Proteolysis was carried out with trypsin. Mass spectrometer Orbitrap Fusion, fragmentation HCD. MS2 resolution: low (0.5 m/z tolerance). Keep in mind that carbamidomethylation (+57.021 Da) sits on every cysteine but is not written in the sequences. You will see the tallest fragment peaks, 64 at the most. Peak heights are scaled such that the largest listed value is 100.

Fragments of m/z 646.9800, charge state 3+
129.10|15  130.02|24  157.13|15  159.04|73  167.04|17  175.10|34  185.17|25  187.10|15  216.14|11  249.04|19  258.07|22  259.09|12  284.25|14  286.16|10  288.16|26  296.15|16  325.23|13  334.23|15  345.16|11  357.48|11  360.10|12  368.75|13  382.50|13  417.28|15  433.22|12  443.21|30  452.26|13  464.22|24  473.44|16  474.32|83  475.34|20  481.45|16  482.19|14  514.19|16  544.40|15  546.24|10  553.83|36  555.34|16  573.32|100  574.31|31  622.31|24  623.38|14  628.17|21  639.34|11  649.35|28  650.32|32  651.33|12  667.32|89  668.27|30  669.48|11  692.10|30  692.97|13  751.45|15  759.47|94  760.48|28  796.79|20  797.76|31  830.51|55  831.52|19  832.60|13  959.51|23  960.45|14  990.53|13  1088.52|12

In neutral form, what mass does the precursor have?
In daltons, 1937.918, from (m/z − 1.00728) × 3.

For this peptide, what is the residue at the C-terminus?
Arginine (R)

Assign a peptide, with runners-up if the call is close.
QHGTGWPSEEAWVWLR
Match confidence: secure, 99%
Runners-up: -

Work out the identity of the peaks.
573.32 -> y4, 759.47 -> y5, 667.32 -> b6, 474.32 -> y3, 159.04 -> imm(W), 830.51 -> y6, 175.10 -> y1, 650.32 -> b6-NH3, 574.31 -> y4 iso1, 668.27 -> b6 iso1, 649.35 -> b6-H2O, 760.48 -> y5 iso1, 288.16 -> y2, 464.22 -> b5-NH3, 959.51 -> y7, 475.34 -> y3 iso1, 831.52 -> y6 iso1, 555.34 -> b10^2+ or y4-H2O, 157.13 -> y1-H2O, 417.28 -> b8-H2O^2+, 334.23 -> b6^2+, 960.45 -> y7 iso1, 1088.52 -> y8, 651.33 -> b6-NH3 iso1, 639.34 -> a6, 546.24 -> b10-H2O^2+

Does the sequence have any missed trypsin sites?
The peptide contains none.

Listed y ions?
y1, y2, y3, y4, y5, y6, y7 and y8.